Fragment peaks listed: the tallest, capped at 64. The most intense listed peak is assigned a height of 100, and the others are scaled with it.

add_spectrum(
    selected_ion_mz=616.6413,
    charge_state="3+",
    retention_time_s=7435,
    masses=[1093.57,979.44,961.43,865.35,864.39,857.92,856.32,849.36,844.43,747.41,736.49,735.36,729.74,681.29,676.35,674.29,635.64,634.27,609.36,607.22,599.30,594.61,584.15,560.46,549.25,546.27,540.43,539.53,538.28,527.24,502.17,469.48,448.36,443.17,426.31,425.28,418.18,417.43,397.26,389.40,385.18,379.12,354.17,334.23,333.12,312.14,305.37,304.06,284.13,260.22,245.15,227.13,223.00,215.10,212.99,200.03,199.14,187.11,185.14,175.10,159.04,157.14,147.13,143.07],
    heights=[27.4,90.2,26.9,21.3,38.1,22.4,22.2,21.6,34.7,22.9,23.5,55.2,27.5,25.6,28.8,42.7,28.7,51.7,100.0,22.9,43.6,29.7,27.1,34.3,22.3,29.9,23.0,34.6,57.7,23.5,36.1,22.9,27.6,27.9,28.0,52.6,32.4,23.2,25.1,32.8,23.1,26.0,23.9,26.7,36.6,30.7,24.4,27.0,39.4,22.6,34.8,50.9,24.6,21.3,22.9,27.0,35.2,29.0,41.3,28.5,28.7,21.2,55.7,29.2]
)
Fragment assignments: 147.13 y1, 159.04 immonium W, 227.13 a2, 284.13 a3, 305.37 b6^2, 312.14 b3, 333.12 y2, 397.26 a4, 425.28 b4, 448.36 y3, 538.28 b5, 549.25 y4, 609.36 b6, 735.36 y6, 736.49 y6 M+1, 864.39 y7, 865.35 y7 M+1, 961.43 y8-H2O, 979.44 y8
Possible identities:
1. [+42.0106]-VLGILAM[+15.9949]IDEGETDWK	0.90
PTMs: acetylation on the N-terminus and oxidation on M7
Calculated mass: 1846.9023 Da
Explained intensity: 38%
Precursor neutral mass: 1846.902 Da

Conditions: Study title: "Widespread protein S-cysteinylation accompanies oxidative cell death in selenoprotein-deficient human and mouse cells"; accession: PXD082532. The study's record names Homo sapiens and Mus musculus. Conditions of this sample: extract: in-gel tryptic digest. Enzyme: trypsin. Note that the data were acquired on Orbitrap Fusion Lumos with HCD fragmentation. The fragment scans are low resolution (about ±0.5 m/z).